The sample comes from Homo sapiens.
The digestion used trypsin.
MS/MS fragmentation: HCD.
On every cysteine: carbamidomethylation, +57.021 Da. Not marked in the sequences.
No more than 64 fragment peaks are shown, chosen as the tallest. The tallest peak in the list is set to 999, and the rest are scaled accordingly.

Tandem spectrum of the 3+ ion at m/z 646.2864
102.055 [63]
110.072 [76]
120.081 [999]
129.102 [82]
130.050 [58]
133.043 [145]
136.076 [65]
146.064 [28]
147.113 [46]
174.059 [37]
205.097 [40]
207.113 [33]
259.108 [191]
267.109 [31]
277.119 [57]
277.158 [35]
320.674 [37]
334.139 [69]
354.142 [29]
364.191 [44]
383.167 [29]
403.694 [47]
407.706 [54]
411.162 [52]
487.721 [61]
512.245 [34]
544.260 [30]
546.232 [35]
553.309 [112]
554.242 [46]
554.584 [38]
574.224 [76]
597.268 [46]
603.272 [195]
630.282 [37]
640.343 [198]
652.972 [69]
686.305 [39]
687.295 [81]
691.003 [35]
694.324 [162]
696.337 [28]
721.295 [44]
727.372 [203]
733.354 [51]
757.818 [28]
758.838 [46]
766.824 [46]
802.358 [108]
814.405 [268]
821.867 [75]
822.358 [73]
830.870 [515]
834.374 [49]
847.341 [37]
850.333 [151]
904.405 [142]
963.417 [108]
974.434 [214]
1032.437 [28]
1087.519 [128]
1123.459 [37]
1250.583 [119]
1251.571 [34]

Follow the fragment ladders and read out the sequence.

The precursor appears at m/z 646.2864 with charge 3+; its neutral mass is 1935.837 Da.

y series read C-terminus first; origin at water plus a proton (19.018):
y1 147.113: +128.095 = K
y(n) 553.309: +406.196 = a gap of unknown composition
y(n) 640.343: +87.034 = S
y(n) 727.372: +87.029 = S
y(n) 814.405: +87.033 = S
y(n) 974.434: +160.029 = C(+57.02)
y(n) 1087.519: +113.085 = L/I
y(n) 1250.583: +163.064 = Y
Taking the last y ion from MH+ leaves 686.26 = a gap of unknown composition

For the b series, read from the N-terminus and start from a proton (1.007):
b1 130.050: +129.043 = tentatively E
b2 277.119: +147.069 = F
b3 334.139: +57.020 = G
b(n) 850.333: +516.194 = a gap of unknown composition
b(n) 963.417: +113.084 = L/I
b(n) 1123.459: +160.042 = C(+57.02)

From b 334.139, y 1250.583 and the neutral mass: 353.13 = a gap of unknown composition

Putting the steps together: {129.043}FG{353.13}YLCSSS{406.196}K. This is not a full sequence. I and L are not distinguished.

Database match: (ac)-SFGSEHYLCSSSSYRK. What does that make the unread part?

- (ac)-S: calculated 129.043, observed 129.043
- SEH: calculated 353.134, observed 353.13
- SYR: calculated 406.196, observed 406.196
Total: 1935.842 Da calculated, 1935.837 Da from the precursor.

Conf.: 99%
Marked peaks:
m/z 102.055: a(1)
m/z 110.072: immonium H
m/z 120.081: immonium F
m/z 129.102: y(1)-H2O
m/z 130.050: b(1)
m/z 133.043: immonium C(cam)
m/z 136.076: immonium Y
m/z 147.113: y(1)
m/z 205.097: int. FG
m/z 259.108: b(2)-H2O
m/z 267.109: int. EH
m/z 277.119: b(2)
m/z 277.158: y(4)²⁺
m/z 320.674: y(5)²⁺
m/z 334.139: b(3)
m/z 354.142: int. SEH
m/z 364.191: y(6)²⁺
m/z 407.706: y(7)²⁺
m/z 411.162: int. GSEH
m/z 487.721: y(8)²⁺
m/z 544.260: y(9)²⁺
m/z 553.309: y(4)
m/z 603.272: y(15)³⁺
m/z 640.343: y(5)
m/z 694.324: y(11)²⁺
m/z 727.372: y(6)
m/z 758.838: y(12)²⁺
m/z 802.358: y(13)²⁺
m/z 814.405: y(7)
m/z 821.867: y(14)-H2O²⁺
m/z 822.358: y(14)-NH3²⁺
m/z 830.870: y(14)²⁺
m/z 850.333: b(7)
m/z 904.405: y(15)²⁺
m/z 963.417: b(8)
m/z 974.434: y(8)
m/z 1087.519: y(9)
m/z 1123.459: b(9)
m/z 1250.583: y(10)